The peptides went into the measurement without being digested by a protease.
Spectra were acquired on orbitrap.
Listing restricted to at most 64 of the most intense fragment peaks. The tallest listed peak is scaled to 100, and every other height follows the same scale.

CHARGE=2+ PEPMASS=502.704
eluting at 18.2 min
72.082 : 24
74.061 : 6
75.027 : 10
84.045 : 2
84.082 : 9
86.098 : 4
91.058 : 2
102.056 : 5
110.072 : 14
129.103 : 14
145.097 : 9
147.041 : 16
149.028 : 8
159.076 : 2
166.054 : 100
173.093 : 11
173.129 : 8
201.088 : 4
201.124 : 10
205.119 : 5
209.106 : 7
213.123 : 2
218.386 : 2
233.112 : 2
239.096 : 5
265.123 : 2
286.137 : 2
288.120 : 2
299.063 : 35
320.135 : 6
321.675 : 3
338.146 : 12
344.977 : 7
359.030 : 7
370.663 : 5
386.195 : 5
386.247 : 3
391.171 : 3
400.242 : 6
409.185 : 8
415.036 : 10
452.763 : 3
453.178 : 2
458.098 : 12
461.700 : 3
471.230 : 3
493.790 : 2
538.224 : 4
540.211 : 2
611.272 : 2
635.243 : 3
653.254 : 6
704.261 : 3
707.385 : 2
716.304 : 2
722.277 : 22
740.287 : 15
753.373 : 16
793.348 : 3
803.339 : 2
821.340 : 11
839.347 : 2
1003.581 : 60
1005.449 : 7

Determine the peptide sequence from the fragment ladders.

Precursor m/z 502.704, charge 2+, neutral mass 1003.393 Da.

b series (read from the N-terminus; start 1.007, a proton):
b2 201.088: +200.081 = tentatively A + E, or C + P, order unknown
b3 338.146: +137.058 = H
b4 409.185: +71.039 = A
b5 538.224: +129.039 = E
b6 653.254: +115.030 = D
b7 740.287: +87.033 = S
b8 839.347: +99.060 = V
Subtracting water and the last b ion from MH+: 147.04 = M(+15.99)

What the steps support is {200.081}HAEDSVM(ox); they leave the rest open.

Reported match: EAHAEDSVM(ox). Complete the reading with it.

200.081 Da is EA, whose residues add up to 200.080.
Total: 1003.392 Da calculated, 1003.393 Da from the precursor.

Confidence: 99%
Matched peaks: 166.054 y1 | 265.123 y2 | 201.088 b2 | 338.146 b3 | 409.185 b4 | 538.224 b5 | 653.254 b6 | 740.287 b7 | 839.347 b8 | 201.124 y2-CH4SO | 320.135 b3-H2O | 391.171 b4-H2O | 635.243 b6-H2O | 722.277 b7-H2O | 821.340 b8-H2O | 102.056 a1 | 173.093 a2 | 209.106 int. AH | 72.082 immonium V | 84.045 immonium E-H2O | 110.072 immonium H